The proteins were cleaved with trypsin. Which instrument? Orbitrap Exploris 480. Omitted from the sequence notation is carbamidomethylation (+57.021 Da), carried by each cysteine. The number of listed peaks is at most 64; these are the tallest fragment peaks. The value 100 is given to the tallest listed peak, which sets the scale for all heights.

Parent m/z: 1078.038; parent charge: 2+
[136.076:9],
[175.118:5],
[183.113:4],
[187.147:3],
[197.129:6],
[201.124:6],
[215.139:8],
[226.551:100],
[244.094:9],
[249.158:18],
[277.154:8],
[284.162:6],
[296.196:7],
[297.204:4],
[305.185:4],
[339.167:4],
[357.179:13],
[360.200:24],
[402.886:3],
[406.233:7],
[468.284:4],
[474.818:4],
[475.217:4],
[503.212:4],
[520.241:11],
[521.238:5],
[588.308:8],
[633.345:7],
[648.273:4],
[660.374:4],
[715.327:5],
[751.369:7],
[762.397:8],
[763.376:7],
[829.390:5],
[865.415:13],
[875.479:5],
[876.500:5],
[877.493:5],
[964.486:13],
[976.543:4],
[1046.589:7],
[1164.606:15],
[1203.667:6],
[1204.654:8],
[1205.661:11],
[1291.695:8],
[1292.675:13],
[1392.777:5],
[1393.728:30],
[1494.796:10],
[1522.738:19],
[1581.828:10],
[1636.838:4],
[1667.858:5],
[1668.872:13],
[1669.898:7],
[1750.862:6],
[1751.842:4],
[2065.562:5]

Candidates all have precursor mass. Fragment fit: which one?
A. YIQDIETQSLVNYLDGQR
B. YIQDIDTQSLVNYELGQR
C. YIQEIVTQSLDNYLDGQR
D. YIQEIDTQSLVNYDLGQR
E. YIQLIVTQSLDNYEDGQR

A = YIQDIETQSLVNYLDGQR.

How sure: very strong, 99%
Peak assignments:
| m/z | ion |
|---|---|
| 175.118 | y1+ +R |
| 360.200 | y3+ +GQ |
| 475.217 | y4+ +D |
| 588.308 | y5+ +L |
| 751.369 | y6+ +Y |
| 865.415 | y7+ +N |
| 964.486 | y8+ +V |
| 1164.606 | y10+ +SL |
| 1292.675 | y11+ +Q |
| 1393.728 | y12+ +T |
| 1522.738 | y13+ +E |
| 1750.862 | y15+ +DI |
| 277.154 | b2+ +YI |
| 520.241 | b4+ +QD |
| 503.212 | b4-NH3+ |
| 249.158 | a2+ |
| 357.179 | int IQD |
| 136.076 | immonium Y |
Apparently also in the isolation window: LTVTASSTTSGTAVIENLTTGK, charge 2, m/z 1076.57; its peaks: b2+ 215.139, y3+ 305.185, y4+ 406.233, y7+ 762.397, y8+ 875.479